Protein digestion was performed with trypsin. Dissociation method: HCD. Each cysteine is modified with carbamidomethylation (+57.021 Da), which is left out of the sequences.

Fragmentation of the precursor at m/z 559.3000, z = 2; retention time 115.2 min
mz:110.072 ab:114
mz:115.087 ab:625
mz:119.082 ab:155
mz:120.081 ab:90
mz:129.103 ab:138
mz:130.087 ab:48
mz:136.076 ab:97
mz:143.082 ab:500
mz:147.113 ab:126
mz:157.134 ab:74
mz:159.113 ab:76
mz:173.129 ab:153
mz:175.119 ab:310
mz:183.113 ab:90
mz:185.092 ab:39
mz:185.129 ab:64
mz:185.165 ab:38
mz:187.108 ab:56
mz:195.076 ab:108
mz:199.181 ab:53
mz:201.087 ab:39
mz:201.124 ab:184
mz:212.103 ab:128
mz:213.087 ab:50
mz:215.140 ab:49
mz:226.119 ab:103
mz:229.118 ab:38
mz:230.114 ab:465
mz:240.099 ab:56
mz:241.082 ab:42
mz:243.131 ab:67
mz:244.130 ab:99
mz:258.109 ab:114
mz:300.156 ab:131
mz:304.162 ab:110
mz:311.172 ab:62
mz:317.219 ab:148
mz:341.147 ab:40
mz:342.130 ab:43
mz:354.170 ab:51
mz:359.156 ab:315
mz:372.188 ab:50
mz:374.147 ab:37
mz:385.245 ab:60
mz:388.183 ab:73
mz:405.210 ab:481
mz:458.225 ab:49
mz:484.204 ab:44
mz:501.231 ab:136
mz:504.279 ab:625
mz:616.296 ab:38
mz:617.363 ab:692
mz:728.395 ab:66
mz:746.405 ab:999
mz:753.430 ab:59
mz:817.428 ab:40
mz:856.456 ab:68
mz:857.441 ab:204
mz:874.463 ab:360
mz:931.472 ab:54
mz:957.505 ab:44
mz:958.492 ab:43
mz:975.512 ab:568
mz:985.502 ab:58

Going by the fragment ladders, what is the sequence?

Precursor neutral mass is 1116.585 Da (m/z 559.3000, charge state 2+).

Reading the y ions from the C-terminus, with water plus a proton (19.018) as the start:
y1 175.119: +156.101 = R
y2 304.162: +129.043 = E
y3 405.210: +101.048 = T
y4 504.279: +99.069 = V
y5 617.363: +113.084 = L/I
y6 746.405: +129.042 = E
y7 874.463: +128.058 = Q
y8 975.512: +101.049 = T
Gap between the last y ion and the whole peptide (MH+): 142.08 = maybe A + A

The b series goes from the N-terminus, and its starting value is a proton (1.007):
b(n) 143.082: +142.075 = maybe A + A
b(n) 244.130: +101.048 = T
b(n) 372.188: +128.058 = Q
b(n) 501.231: +129.043 = E

Sequence with mass gaps: [gap 142.075]TQELVTER. Read L as L or I.

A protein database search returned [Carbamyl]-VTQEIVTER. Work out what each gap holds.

Gap 142.075 -> [Carbamyl]-V (142.074)
The peptide's calculated mass is 1116.578 Da.

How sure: high
Peak annotations:
m/z 115.087: a1
m/z 143.082: b1
m/z 173.129: int. VT-CO
m/z 175.119: y1
m/z 183.113: int. VT-H2O
m/z 201.124: int. VT
m/z 212.103: int. TQ-H2O
m/z 226.119: b2-H2O
m/z 230.114: int. TQ
m/z 240.099: int. QE-H2O
m/z 244.130: b2
m/z 258.109: int. QE
m/z 304.162: y2
m/z 341.147: int. TQE-H2O
m/z 359.156: int. TQE
m/z 372.188: b3
m/z 388.183: y3-NH3
m/z 405.210: y3
m/z 484.204: b4-NH3
m/z 501.231: b4
m/z 504.279: y4
m/z 617.363: y5
m/z 728.395: y6-H2O
m/z 746.405: y6
m/z 856.456: y7-H2O
m/z 857.441: y7-NH3
m/z 874.463: y7
m/z 957.505: y8-H2O
m/z 958.492: y8-NH3
m/z 975.512: y8